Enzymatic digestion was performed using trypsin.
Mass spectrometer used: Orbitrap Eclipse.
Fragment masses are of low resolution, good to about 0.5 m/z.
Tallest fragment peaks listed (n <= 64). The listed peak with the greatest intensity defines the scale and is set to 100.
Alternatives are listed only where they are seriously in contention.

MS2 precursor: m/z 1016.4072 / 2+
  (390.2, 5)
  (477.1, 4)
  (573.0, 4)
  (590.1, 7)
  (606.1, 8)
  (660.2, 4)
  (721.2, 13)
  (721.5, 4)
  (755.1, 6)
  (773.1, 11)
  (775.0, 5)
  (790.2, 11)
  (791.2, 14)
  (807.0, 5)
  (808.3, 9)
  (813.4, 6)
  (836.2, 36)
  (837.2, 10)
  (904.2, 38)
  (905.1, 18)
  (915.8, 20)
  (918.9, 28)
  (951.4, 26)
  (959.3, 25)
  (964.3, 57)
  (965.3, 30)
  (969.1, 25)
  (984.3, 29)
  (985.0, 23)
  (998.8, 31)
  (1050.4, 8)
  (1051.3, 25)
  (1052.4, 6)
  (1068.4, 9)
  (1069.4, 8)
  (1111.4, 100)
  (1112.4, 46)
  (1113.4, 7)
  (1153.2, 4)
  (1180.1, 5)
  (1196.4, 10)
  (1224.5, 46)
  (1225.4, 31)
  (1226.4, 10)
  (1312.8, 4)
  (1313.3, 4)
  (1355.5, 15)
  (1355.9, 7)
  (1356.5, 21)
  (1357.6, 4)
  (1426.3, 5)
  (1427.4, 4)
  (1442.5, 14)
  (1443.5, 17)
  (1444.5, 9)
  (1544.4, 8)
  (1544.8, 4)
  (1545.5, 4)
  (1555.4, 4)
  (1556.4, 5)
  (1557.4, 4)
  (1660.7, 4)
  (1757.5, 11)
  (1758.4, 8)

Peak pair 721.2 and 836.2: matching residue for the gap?
A gap of 115.0 fits aspartate (D), residue mass 115.0.

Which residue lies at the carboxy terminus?
The residue is lysine (K).

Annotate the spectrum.
y3 at 390.2, y4 at 477.1, y5 at 606.1, y6 at 721.2, y7 at 836.2, y8 at 964.3, y9 at 1111.4, y10 at 1224.5, y11 at 1355.5, y12 at 1442.5, y16++ at 915.8, y17++ at 959.3, b6 at 590.1, b8 at 808.3, b10 at 1068.4, b11 at 1196.4, b14 at 1555.4, b16 at 1757.5, b6-NH3 at 573.0, b7-NH3 at 660.2, b8-H2O at 790.2, b8-NH3 at 791.2, b9-NH3 at 904.2, b10-H2O at 1050.4, b10-NH3 at 1051.3, y7 isotope at 837.2, b9-NH3 isotope at 905.1, y8 isotope at 965.3, b10-NH3 isotope at 1052.4, y9 isotope at 1112.4, y10 isotope at 1225.4, b16 isotope at 1758.4

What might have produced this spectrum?
- NSGDDTSMLFQDDESDQK 99%

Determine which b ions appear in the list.
b6, b8, b10, b11, b14 and b16.

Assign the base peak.
That's y9 at m/z 1111.4, in other words the last 9 residues (FQDDESDQK), charge 1+.